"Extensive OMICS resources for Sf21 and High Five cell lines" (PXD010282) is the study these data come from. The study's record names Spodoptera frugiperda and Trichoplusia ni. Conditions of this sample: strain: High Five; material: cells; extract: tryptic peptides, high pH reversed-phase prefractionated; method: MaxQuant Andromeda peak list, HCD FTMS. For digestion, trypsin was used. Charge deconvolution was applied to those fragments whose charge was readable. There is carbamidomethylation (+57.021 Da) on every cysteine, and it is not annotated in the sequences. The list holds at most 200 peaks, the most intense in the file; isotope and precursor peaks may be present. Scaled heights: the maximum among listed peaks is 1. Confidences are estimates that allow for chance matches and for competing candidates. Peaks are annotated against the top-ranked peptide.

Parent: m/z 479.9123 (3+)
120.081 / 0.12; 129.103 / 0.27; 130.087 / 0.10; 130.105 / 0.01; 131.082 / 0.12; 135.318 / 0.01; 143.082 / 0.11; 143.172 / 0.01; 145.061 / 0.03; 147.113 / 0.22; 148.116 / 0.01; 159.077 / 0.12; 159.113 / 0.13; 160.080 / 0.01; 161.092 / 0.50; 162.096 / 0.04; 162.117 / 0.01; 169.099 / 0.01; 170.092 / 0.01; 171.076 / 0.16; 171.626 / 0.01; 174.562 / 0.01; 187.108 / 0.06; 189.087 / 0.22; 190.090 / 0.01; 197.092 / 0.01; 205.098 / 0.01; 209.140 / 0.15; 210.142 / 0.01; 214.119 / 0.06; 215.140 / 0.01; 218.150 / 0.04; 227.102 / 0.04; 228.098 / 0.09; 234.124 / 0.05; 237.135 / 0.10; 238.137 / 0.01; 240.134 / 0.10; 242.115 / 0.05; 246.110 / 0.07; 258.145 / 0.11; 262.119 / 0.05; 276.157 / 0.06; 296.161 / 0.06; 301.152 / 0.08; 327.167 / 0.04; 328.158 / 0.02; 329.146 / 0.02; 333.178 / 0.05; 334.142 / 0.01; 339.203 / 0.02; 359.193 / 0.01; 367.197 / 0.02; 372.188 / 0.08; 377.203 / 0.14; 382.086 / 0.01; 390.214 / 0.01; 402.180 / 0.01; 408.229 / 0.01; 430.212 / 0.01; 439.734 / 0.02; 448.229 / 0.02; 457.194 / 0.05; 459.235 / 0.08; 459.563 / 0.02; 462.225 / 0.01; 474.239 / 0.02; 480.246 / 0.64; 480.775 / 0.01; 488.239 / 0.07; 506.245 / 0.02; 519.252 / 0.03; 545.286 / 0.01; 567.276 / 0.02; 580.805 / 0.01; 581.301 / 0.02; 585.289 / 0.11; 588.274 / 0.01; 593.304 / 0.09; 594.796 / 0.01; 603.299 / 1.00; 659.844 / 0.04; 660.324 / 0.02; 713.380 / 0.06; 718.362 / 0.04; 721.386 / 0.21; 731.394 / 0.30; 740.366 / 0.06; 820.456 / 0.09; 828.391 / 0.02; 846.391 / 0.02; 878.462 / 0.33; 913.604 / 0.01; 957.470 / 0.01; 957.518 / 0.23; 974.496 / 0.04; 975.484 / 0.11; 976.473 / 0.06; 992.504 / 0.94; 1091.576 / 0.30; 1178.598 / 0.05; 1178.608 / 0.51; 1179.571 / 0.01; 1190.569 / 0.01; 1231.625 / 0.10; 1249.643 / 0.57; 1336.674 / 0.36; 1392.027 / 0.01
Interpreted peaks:
- 147.113: y1
- 276.157: y2
- 377.203: y3
- 506.245: y4
- 603.299: y5
- 731.394: y6
- 878.462: y7
- 439.734: y7^2+
- 992.504: y8
- 1091.576: y9
- 1178.608: y10
- 1249.643: y11
- 1336.674: y12
- 189.087: b2
- 129.103: y1-H2O
- 130.087: y1-NH3
- 258.145: y2-H2O
- 359.193: y3-H2O
- 488.239: y4-H2O
- 585.289: y5-H2O
- 713.380: y6-H2O
- 974.496: y8-H2O
- 975.484: y8-NH3
- 580.805: y10-H2O^2+
- 1231.625: y11-H2O
- 660.324: y12-NH3^2+
- 171.076: b2-H2O
- 242.115: b3-H2O
- 329.146: b4-H2O
- 161.092: a2
- 474.239: precursor-NH3^3+
- 131.082: internal SA-CO
- 159.077: internal SA
- 159.113: internal SV-CO
- 169.099: internal SV-H2O
- 187.108: internal SV
- 214.119: internal VN
- 227.102: internal PE
- 228.098: internal SAS-H2O
- 234.124: internal NF-CO
- 246.110: internal SAS
- 262.119: internal NF
- 301.152: internal SVN
- 372.188: internal ASVN
- 390.214: internal NFK
- 457.194: internal PETE
- 120.081: Imm-F
- 130.105: y1-H2O isotope
- 148.116: y1 isotope
- 160.080: internal SA isotope
- 162.096: a2 isotope
- 190.090: b2 isotope
Peptide call: TSASVNFKPETEK - 99%
Modifications: none | Elemental formula: C62H100N16O23 | Monoisotopic mass: 1436.7147 Da | Error: +0.2 ppm | Matched intensity: 74% | Backbone bonds with an ion: 12 of 12 | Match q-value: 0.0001 | Source protein: ABC-type glutathione-S-conjugate transporter (LOC113497341, A0A7E5VWF1) | Organism: Trichoplusia ni | Precursor neutral mass: 1436.715 Da | Stretches of unproven order: none